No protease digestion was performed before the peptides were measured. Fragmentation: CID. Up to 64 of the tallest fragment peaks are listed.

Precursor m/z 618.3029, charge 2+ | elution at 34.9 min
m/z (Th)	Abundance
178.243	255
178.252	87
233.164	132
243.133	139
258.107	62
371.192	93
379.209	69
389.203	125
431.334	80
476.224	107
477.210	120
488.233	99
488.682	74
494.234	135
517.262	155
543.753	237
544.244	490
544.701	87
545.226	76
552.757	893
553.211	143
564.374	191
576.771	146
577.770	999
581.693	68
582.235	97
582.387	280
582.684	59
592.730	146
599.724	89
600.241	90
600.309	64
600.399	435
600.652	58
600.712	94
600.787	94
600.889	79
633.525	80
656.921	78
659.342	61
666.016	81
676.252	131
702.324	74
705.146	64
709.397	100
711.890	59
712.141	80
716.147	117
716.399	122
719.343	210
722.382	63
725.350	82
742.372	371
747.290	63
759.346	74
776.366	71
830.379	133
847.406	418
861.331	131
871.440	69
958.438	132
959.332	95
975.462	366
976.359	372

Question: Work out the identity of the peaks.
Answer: y3 +QEL = 389.203 | y5 +GA = 517.262 | y7 +PQ = 742.372 | b3 +QHL = 379.209 | b4 +D = 494.234 | b6 +PQ = 719.343 | b7 +G = 776.366 | b8 +A = 847.406 | b9 +Q = 975.462 | b9++ = 488.233 | b10++ +E = 552.757 | y2-H2O = 243.133 | y3-H2O = 371.192 | y7-NH3 = 725.350 | b4-H2O = 476.224 | b4-NH3 = 477.210 | b6-NH3 = 702.324 | b7-NH3 = 759.346 | b8-NH3 = 830.379 | b9-NH3 = 958.438 | b10-H2O++ = 543.753 | b10-NH3++ = 544.244 | internal QE = 258.107

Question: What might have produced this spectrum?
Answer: QHLDPQGAQEL
Assignment confidence: 0.99

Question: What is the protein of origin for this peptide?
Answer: Integrator complex subunit 4 (INTS4, Q96HW7), residues 625 to 635.

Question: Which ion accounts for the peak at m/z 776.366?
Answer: The signal at m/z 776.366 is annotated b7: the first 7 residues (QHLDPQG), charge 1+.

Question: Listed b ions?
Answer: b3, b4, b6, b7, b8, b9 and b10.

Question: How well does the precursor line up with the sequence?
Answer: A theoretical m/z of 618.3044 puts the error at -2.4 ppm.